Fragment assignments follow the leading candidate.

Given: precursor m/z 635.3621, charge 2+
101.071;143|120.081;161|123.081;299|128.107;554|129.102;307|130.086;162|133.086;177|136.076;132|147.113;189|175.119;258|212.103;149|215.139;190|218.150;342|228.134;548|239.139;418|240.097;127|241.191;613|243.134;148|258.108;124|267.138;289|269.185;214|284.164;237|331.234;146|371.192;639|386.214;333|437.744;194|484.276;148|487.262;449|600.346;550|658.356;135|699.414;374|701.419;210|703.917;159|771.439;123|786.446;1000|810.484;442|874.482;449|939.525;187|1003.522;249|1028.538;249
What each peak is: [(175.119, "y1 +R"), (386.214, "y3 +PN"), (487.262, "y4 +T"), (600.346, "y5 +L"), (699.414, "y6 +V"), (786.446, "y7 +S"), (371.192, "b3 +(+42.01)-TLN"), (484.276, "b4 +L"), (239.139, "b2-H2O")]
Likeliest peptide: (+42.01)-TLNLSVLTPNR
Assignment confidence: confident, 99%
Could also be: none
PTMs: acetylation on the N-terminus
Elemental formula: C55H96N16O18
Theoretical neutral mass: 1268.7089 Da
Precursor error: +0.6 ppm
Explained intensity: 35%
Bond coverage: 7 of 10
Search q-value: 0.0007
Source protein: ATP synthase epsilon chain, chloroplastic (atpE, Q3C1J6)
Measured neutral mass: 1268.710 Da
Order not shown by the fragments: T1-N3, P9-N10

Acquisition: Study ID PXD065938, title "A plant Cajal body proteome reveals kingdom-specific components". Taxonomy: Nicotiana benthamiana. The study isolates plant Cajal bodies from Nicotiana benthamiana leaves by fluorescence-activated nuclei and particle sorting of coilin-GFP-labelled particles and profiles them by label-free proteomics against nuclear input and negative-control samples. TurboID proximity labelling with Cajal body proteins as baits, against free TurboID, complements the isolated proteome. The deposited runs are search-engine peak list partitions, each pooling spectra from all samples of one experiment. Conditions of this sample: material: leaf; extract: streptavidin-enriched biotinylated proteins; treatment: biotin labelling; method: Q Exactive HF, top7; pooled peak list. Enzymatic digestion was performed using trypsin. Peaks come from MaxQuant's processed lists, in which most multiply charged fragments are given as 1+.